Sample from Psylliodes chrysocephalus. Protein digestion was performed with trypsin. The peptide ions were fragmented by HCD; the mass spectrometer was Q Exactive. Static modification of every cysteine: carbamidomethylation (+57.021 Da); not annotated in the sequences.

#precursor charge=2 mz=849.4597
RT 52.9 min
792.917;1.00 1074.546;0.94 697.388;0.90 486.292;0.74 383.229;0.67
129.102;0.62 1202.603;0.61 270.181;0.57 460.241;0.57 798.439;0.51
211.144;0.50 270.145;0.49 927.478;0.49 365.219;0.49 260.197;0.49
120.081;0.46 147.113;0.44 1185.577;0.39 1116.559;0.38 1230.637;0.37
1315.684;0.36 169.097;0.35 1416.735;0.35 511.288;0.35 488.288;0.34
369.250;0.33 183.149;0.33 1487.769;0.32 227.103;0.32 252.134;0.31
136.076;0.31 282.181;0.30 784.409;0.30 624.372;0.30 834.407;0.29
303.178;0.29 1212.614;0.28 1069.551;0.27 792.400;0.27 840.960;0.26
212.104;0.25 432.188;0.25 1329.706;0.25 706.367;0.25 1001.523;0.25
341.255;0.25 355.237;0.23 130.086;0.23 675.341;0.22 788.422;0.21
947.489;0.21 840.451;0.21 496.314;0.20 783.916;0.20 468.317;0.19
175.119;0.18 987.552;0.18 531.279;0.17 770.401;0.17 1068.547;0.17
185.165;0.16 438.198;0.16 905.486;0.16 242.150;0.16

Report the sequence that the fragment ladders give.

The 2+ precursor at m/z 849.4597 corresponds to a neutral mass of 1696.905 Da.

From the C-terminus, the y series, with water plus one proton (19.018) as its origin:
y1 147.113: +128.095 = K
y2 260.197: +113.084 = L/I
y4 486.292: +226.095 = a gap consistent with E + P
y6 697.388: +211.096 = a gap consistent with N + P
y7 798.439: +101.051 = T
y8 927.478: +129.039 = E
y9 1074.546: +147.068 = F
y10 1202.603: +128.057 = Q
y11 1315.684: +113.081 = L/I
y12 1416.735: +101.051 = T
y13 1487.769: +71.034 = A
From the final y ion to the full peptide (MH+): 210.14 = a gap consistent with L/I + P

Stepping through the b ions from the N-terminus, beginning from a proton (1.007):
b2 211.144: +210.137 = a gap consistent with L/I + P
b3 282.181: +71.037 = A
b4 383.229: +101.048 = T
b5 496.314: +113.085 = L/I
b6 624.372: +128.058 = Q
b(n) 1001.523: +377.151 = an unread stretch

From these steps alone: [210.137]ATLQFET[211.096][226.095]LK. L = Leu or Ile.

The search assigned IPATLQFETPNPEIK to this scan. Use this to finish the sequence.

The gap of 210.137 is IP, calculated 210.137.
The gap of 211.096 is PN, calculated 211.096.
The gap of 226.095 is PE, calculated 226.095.
Peptide mass: 1696.904 Da (calculated).

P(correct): 0.99
Ions assigned: immonium F = 120.08, y1-H2O = 129.10, y1-NH3 = 130.09, y1 = 147.11, internal PA = 169.10, a2 = 183.15, b2 = 211.14, internal PN = 212.10, internal PE = 227.10, internal LQ = 242.15, internal PAT-H2O = 252.13, y2 = 260.20, internal PAT = 270.15, b3 = 282.18, a4 = 355.24, b4-H2O = 365.22, b4 = 383.23, internal PNPE = 438.20, a5 = 468.32, y4 = 486.29, b5 = 496.31, internal PATLQ = 511.29, b6 = 624.37, y6 = 697.39, y14-H2O(2+) = 783.92, y14-NH3(2+) = 784.41, y14(2+) = 792.92, y7 = 798.44, precursor-H2O(2+) = 840.45, y8 = 927.48, b9 = 1001.52, y9 = 1074.55, y10-NH3 = 1185.58, y10 = 1202.60, y11 = 1315.68, y12 = 1416.74, y13 = 1487.77